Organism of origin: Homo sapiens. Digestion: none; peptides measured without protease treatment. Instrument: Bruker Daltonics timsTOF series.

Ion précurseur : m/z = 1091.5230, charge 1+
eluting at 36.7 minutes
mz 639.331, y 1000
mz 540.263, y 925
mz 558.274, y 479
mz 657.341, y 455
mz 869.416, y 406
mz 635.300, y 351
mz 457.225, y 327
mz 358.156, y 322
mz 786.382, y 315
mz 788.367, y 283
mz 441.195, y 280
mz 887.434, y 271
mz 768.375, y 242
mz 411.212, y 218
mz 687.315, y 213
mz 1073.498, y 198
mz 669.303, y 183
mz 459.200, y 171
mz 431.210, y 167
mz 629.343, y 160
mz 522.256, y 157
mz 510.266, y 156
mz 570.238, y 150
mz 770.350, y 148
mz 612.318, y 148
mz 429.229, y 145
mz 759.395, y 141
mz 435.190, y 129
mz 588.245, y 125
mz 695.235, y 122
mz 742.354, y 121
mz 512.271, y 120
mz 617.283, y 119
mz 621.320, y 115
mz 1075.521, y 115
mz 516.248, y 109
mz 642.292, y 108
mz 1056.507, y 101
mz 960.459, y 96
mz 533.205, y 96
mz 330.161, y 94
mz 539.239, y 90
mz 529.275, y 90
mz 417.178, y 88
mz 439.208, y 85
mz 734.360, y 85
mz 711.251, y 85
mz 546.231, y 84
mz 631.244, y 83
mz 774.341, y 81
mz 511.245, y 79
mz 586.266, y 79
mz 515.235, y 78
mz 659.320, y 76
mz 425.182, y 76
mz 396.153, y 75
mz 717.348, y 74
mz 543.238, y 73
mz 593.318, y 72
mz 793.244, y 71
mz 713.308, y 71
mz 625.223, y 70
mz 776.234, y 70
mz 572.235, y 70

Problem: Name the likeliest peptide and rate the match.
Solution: EEVVTVETW
Confidence: confident

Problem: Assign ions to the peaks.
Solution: y3 (435.190), y5 (635.300), y6 (734.360), b3 (358.156), b4 (457.225), b5 (558.274), b6 (657.341), b7 (786.382), b8 (887.434), y3-H2O (417.178), y4-H2O (516.248), y5-H2O (617.283), b4-H2O (439.208), b5-H2O (540.263), b6-H2O (639.331), b7-H2O (768.375), b8-H2O (869.416), a3 (330.161), a4 (429.229), a6 (629.343), precursor-H2O (1073.498), int. TVET (431.210)

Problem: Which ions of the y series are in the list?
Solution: y3, y5 and y6.

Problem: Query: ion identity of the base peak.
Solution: That peak, m/z 639.331, is b6-H2O: the first 6 residues (EEVVTV), charge 1+ after loss of water.

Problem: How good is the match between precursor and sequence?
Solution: The calculated m/z equals 1091.5255; accordingly, the error equals -2.3 ppm.

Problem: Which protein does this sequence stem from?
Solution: Glutathione S-transferase P (GSTP1, P09211), residues 31 to 39.